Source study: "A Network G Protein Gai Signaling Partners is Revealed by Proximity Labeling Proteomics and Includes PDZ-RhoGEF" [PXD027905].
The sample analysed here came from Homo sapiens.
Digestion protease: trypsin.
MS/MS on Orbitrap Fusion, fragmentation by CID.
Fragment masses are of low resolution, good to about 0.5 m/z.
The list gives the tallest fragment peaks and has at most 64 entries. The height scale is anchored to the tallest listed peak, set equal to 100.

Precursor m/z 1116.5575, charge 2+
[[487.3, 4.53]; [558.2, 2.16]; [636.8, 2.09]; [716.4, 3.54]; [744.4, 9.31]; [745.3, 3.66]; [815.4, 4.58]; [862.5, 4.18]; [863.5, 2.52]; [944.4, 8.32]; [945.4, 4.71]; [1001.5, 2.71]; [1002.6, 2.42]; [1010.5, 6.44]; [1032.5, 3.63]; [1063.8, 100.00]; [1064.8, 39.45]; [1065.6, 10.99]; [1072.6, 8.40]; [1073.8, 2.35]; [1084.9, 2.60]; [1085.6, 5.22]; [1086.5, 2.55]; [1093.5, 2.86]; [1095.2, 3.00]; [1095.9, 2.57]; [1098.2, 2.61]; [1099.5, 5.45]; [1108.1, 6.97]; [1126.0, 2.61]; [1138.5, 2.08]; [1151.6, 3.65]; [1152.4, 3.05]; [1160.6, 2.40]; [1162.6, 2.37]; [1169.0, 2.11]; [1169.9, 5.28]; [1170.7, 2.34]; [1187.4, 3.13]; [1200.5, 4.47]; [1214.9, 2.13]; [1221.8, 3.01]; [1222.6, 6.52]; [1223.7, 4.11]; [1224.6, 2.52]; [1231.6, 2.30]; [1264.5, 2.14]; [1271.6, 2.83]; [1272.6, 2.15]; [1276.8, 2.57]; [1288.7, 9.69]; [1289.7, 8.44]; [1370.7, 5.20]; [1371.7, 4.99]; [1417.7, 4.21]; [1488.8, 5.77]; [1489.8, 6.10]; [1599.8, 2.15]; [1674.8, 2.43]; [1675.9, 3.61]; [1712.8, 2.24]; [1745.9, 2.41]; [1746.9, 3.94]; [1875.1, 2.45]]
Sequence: (tmt)-EQAGEAEGAQAVTQLMVDR (confidence 99%)
Calculated monoisotopic mass: 2231.1055 Da
Mass error: -2.3 ppm
Matched intensity: 32%
Protein match: AP-3 complex subunit delta-1 (AP3D1, O14617)
Protein's organism: Homo sapiens
Precursor neutral mass: 2231.100 Da
Stretches of unproven order: E1-Q2, G4-E5, A11-V12, T13-L15, M16-R19
Fragment matches: 487.3 -> b2, 558.2 -> b3, 716.4 -> a5, 744.4 -> b5, 745.3 -> b5 M+1, 815.4 -> b6, 862.5 -> y7, 863.5 -> y7 M+1, 944.4 -> b7, 945.4 -> b7 M+1, 1001.5 -> b8, 1032.5 -> y9, 1072.6 -> b9, 1073.8 -> b9 M+1, 1160.6 -> y10, 1200.5 -> b10, 1231.6 -> y11, 1288.7 -> y12, 1289.7 -> y12 M+1, 1370.7 -> b12, 1371.7 -> b12 M+1, 1417.7 -> y13, 1488.8 -> y14, 1489.8 -> y14 M+1, 1674.8 -> y16, 1712.8 -> b15, 1745.9 -> y17